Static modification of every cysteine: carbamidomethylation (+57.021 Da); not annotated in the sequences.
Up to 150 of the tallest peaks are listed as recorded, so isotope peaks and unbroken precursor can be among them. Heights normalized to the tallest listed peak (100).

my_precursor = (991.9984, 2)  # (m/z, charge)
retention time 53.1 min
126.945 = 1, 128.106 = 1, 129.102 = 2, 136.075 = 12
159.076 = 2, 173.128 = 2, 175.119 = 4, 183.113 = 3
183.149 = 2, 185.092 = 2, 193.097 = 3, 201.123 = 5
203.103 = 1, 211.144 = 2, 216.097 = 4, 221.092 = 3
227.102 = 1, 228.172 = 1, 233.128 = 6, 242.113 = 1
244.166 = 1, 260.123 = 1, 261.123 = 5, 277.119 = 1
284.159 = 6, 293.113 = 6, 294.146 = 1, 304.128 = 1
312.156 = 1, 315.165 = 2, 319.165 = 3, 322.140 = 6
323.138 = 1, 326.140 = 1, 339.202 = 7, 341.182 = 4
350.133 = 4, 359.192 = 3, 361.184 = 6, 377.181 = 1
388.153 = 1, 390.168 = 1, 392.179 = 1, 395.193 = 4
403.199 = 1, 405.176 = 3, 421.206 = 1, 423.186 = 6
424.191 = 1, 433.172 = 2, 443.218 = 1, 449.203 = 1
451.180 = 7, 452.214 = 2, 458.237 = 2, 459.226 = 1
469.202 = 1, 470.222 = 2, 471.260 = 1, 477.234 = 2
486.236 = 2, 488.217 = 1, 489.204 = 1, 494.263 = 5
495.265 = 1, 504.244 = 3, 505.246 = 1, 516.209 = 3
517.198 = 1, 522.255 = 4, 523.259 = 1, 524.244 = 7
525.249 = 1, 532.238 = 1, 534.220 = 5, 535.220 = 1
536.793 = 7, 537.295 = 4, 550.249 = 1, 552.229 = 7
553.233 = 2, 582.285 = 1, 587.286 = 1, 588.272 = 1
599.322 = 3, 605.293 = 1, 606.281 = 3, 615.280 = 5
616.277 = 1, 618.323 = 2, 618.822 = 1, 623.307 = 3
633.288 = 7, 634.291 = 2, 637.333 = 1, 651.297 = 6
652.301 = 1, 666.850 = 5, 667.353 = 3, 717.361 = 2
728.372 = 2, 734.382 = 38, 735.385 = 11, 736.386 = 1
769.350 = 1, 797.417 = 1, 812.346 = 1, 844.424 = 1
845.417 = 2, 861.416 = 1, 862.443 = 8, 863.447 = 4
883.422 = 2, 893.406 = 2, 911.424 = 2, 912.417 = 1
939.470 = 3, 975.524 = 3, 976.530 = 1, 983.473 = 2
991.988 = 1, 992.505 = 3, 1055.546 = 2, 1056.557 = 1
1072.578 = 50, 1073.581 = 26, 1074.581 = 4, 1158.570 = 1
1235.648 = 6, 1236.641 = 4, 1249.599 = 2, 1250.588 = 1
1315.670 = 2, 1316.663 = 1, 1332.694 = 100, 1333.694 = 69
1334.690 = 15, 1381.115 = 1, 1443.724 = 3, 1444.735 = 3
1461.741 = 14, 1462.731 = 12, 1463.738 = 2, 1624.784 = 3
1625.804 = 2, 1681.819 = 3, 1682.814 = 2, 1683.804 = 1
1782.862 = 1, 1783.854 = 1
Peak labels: 136.075 (Y immonium), 159.076 (internal TG), 173.128 (a2), 175.119 (y1), 183.113 (b2-H2O), 183.149 (internal PL-CO), 185.092 (internal TT-H2O), 193.097 (internal GY-CO), 201.123 (b2), 203.103 (internal TT), 211.144 (internal PL), 221.092 (internal GY), 227.102 (internal EP), 233.128 (internal PY-CO), 242.113 (internal TTG-H2O), 260.123 (internal TTG), 261.123 (internal PY), 284.159 (b3-H2O), 293.113 (internal YE), 304.128 (internal TGY-H2O), 322.140 (internal TGY), 339.202 (internal PLQ), 341.182 (b4-H2O), 350.133 (internal GYE), 359.192 (b4), 361.184 (y3), 390.168 (internal YEP), 423.186 (internal TTGY), 424.191 (internal TTGY 13C), 451.180 (internal TGYE), 471.260 (internal PYPL), 494.263 (a5), 495.265 (a5 13C), 504.244 (b5-H2O), 505.246 (b5-H2O 13C), 522.255 (b5), 523.259 (b5 13C), 524.244 (y4), 525.249 (y4 13C), 536.793 (y9++), 537.295 (y9++ 13C), 599.322 (internal PYPLQ), 618.323 (y10++), 618.822 (y10++ 13C), 623.307 (a6), 633.288 (b6-H2O), 634.291 (b6-H2O 13C), 637.333 (y5), 651.297 (b6), 652.301 (b6 13C), 666.850 (y11++), 667.353 (y11++ 13C), 717.361 (y6-NH3), 734.382 (y6), 735.385 (y6 13C), 736.386 (y6 13C2), 844.424 (y7-H2O), 845.417 (y7-NH3), 862.443 (y7), 863.447 (y7 13C), 883.422 (y15-NH3++), 893.406 (b8-H2O), 975.524 (y8), 976.530 (y8 13C), 983.473 (precursor-NH3++), 1055.546 (y9-NH3), 1056.557 (y9-NH3 13C), 1072.578 (y9), 1073.581 (y9 13C), 1074.581 (y9 13C2), 1235.648 (y10), 1236.641 (y10 13C), 1249.599 (b11), 1315.670 (y11-NH3), 1316.663 (y11-NH3 13C), 1332.694 (y11), 1333.694 (y11 13C), 1334.690 (y11 13C2), 1443.724 (y12-H2O), 1444.735 (y12-H2O 13C), 1461.741 (y12), 1462.731 (y12 13C), 1463.738 (y12 13C2), 1624.784 (y13), 1681.819 (y14), 1682.814 (y14 13C), 1683.804 (y14 13C2), 1782.862 (y15), 1783.854 (y15 13C)
Call: VTTGYEPYPLQPIYGER
Match confidence: 99%
Elemental formula: C92H135N21O28
Monoisotopic mass: 1981.9785 Da
Mass error: +1.9 ppm
Explained intensity: 86%
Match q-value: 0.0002
Neutral mass: 1981.982 Da
Stretches of unproven order: V1-T2, G15-E16

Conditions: The protein sample was treated with trypsin for digestion. The peptide ions were fragmented by HCD.